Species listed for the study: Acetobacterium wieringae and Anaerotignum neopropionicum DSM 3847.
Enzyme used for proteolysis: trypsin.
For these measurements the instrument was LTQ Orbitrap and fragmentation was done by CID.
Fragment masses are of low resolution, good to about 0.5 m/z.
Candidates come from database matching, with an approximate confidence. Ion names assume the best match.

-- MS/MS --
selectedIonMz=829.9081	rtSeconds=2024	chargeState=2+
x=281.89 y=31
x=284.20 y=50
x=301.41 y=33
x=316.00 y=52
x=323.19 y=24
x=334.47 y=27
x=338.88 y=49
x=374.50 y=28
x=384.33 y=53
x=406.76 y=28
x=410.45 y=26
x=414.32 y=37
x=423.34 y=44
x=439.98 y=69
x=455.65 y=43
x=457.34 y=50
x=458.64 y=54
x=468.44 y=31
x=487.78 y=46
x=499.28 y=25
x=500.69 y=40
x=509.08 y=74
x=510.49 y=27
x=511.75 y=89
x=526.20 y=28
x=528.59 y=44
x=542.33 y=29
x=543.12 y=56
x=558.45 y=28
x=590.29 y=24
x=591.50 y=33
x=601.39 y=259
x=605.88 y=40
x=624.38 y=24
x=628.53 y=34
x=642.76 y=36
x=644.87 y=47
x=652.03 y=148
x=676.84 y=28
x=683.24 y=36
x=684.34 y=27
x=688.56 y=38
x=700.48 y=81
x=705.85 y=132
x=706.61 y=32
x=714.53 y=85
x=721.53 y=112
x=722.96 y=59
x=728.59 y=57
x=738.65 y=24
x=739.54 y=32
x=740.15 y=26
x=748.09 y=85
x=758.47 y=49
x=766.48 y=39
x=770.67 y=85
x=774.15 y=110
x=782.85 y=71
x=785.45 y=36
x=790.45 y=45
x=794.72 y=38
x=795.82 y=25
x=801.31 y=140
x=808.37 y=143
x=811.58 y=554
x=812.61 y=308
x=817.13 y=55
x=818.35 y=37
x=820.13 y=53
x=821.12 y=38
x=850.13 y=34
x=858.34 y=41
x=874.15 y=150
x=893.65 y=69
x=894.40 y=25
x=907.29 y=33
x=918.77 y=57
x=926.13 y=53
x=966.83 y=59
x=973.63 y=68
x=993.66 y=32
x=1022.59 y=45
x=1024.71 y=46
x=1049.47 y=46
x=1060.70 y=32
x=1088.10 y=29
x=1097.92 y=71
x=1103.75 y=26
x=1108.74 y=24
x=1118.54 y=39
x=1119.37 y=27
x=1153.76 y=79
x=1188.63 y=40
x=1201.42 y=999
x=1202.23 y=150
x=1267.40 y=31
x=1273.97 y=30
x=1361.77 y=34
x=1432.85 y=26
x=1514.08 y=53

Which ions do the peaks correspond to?
  1201.42 y10
  601.39 y5
  1202.23 y10 isotope
  652.03 y11++
  683.24 b6

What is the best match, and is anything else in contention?
* ENLTPQEMDNILNK 98%